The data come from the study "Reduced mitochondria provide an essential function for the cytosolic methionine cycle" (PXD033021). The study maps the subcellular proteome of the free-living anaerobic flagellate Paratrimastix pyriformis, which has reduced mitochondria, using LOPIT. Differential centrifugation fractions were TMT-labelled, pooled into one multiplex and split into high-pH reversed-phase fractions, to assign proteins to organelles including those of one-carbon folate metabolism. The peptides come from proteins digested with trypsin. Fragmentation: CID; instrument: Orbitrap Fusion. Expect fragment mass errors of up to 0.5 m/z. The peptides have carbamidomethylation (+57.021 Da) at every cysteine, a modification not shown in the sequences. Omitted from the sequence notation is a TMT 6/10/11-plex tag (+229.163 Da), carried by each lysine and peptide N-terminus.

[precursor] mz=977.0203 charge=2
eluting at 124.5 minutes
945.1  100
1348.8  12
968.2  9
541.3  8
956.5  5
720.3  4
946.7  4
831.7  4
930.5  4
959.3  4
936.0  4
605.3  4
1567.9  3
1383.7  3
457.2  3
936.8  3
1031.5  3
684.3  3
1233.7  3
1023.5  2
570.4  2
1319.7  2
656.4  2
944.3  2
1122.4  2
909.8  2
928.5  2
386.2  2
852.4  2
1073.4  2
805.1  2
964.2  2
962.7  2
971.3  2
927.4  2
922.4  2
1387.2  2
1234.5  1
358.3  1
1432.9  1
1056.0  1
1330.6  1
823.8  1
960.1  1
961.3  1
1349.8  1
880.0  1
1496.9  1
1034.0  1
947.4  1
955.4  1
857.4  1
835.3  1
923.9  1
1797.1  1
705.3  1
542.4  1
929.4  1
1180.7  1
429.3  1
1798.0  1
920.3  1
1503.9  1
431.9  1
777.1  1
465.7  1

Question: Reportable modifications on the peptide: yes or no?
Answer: Yes, the peptide carries oxidation on M14.

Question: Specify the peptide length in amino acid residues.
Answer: Its length is 16 residues.

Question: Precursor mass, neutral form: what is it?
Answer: By the relation M = (m/z − 1.00728) × 2, M is 1952.026 Da.

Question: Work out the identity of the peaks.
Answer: 457.2 is b3+; 570.4 is b4+; 605.3 is y5+; 656.4 is a5+; 684.3 is b5+; 720.3 is y6+; 831.7 is b6+; 930.5 is b7+; 968.2 is precursor-H2O++; 1023.5 is y9+; 1031.5 is b8+; 1122.4 is y10+; 1233.7 is b10+; 1234.5 is b10+ M+1; 1348.8 is b11+; 1349.8 is b11+ M+1; 1383.7 is y12+; 1567.9 is y14+

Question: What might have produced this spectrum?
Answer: GVAINFVTSDDVAM[Oxidation]LR 99%

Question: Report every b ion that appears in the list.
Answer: b3, b4, b5, b6, b7, b8, b10 and b11.

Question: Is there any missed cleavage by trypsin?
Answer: None present.

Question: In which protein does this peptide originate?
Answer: RNA helicase (PAPYR_2619, A0ABQ8UPS0), residues 372 to 387.

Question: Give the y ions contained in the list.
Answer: y5, y6, y9, y10, y12 and y14.